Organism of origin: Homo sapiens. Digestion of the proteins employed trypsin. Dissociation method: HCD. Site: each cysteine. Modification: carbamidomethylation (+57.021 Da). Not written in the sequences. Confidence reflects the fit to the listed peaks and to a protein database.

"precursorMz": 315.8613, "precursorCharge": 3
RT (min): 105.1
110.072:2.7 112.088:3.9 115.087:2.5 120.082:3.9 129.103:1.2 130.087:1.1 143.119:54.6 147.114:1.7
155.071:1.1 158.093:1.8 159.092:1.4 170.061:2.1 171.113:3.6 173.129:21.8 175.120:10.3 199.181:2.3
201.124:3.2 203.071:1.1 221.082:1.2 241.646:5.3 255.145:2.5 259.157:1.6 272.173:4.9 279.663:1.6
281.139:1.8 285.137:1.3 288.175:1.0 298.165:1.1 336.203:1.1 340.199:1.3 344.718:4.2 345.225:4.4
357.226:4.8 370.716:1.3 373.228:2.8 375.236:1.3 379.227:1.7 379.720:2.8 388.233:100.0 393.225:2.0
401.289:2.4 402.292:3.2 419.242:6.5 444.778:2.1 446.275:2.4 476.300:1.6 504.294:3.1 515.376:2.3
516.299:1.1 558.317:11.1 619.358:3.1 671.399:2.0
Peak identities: immonium R-NH3 112.088, immonium F 120.082, a2 143.119, y1-NH3 158.093, b2 171.113, int(IS-CO) 173.129, y1 175.120, int(IS) 201.124, y2-NH3 255.145, y6³⁺ 259.157, y2 272.173, y4-NH3²⁺ 279.663, y4²⁺ 288.175, y5-NH3²⁺ 336.203, y5²⁺ 344.718, int(SLR) 357.226, y6-H2O²⁺ 379.227, y6-NH3²⁺ 379.720, y6²⁺ 388.233, y3 419.242, y7²⁺ 444.778, int(SLRF) 504.294, y4-NH3 558.317, y5-NH3 671.399
Peptide candidates: {"GISLRFPR": "possible", "GISIRFPR": "possible"}
The I/L forms fit the peaks equally well.
Measured neutral mass: 944.562 Da